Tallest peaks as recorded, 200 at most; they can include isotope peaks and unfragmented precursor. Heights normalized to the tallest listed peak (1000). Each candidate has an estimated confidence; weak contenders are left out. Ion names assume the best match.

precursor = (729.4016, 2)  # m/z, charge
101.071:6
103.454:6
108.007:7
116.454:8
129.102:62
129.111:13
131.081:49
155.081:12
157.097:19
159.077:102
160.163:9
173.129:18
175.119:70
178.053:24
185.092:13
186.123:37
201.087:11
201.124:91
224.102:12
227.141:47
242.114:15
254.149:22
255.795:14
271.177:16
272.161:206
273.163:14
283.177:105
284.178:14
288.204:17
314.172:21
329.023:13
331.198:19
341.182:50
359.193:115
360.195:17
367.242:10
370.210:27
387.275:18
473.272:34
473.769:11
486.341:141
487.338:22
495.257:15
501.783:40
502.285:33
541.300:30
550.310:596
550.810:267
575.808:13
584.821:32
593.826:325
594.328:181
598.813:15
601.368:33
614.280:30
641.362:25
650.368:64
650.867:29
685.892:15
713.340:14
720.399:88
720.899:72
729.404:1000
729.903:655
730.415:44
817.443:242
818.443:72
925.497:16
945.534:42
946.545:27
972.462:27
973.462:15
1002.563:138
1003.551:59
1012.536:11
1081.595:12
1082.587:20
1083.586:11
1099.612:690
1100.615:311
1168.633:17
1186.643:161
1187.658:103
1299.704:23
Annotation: precursor²⁺ at 729.404, y10 at 1099.612, precursor²⁺ iso1 at 729.903, y10²⁺ at 550.310, y11²⁺ at 593.826, y10 iso1 at 1100.615, y10²⁺ iso1 at 550.810, y7 at 817.443, b3 at 272.161, y11²⁺ iso1 at 594.328, y11 at 1186.643, y4 at 486.341, y9 at 1002.563, b4 at 359.193, internal PGK at 283.177, b2 at 159.077, internal LS at 201.124, precursor-H2O²⁺ at 720.399, y7 iso1 at 818.443, precursor-H2O²⁺ iso1 at 720.899, y1 at 175.119, y12²⁺ at 650.368, b4-H2O at 341.182, a2 at 131.081, y8 at 945.534, y9²⁺ at 501.783, internal GK at 186.123, y8²⁺ at 473.272, y9²⁺ iso1 at 502.285, y5 at 601.368, y11-H2O²⁺ at 584.821, internal PGKSED at 614.280, y10-H2O²⁺ at 541.300, y12²⁺ iso1 at 650.867, internal SPGK at 370.210, b10 at 972.462, y8 iso1 at 946.545, b7 at 641.362, b3-H2O at 254.149, internal DVV at 314.172, y10-NH3 at 1082.587, a4 at 331.198, internal SP-CO at 157.097, internal LS-CO at 173.129, y3 at 387.275, y11-H2O at 1168.633, y2 at 288.204, b4 iso1 at 360.195, y2-NH3 at 271.177, y13²⁺ at 685.892, b10 iso1 at 973.462, b6-H2O at 495.257, internal SPG at 242.114, internal PGK iso1 at 284.178, b3 iso1 at 273.163, internal SP at 185.092, y10-H2O at 1081.595, internal SPG-H2O at 224.102, internal PG at 155.081, y10-NH3 iso1 at 1083.586
Candidate: SALSPGKSEDVVLR (confidence 0.99)
Molecular formula: C62H108N18O22 | Error: +0.1 ppm | Matched intensity: 92% | Backbone bonds with an ion: 12 of 13 | Source protein: Acrosin-binding protein (ACRBP, Q8NEB7) | Location: 516-529 | Species: Homo sapiens | Residues the ladder does not order: S8-E9

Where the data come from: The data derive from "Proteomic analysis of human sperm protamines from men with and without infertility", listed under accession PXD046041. The sample was obtained from Homo sapiens. Experimental condition: material: sperm; extract: acid-extracted protamines, gel bands of protamine 1 and 2. Proteins were subjected to digestion with chymotrypsin. For these measurements the instrument was Orbitrap Fusion Lumos.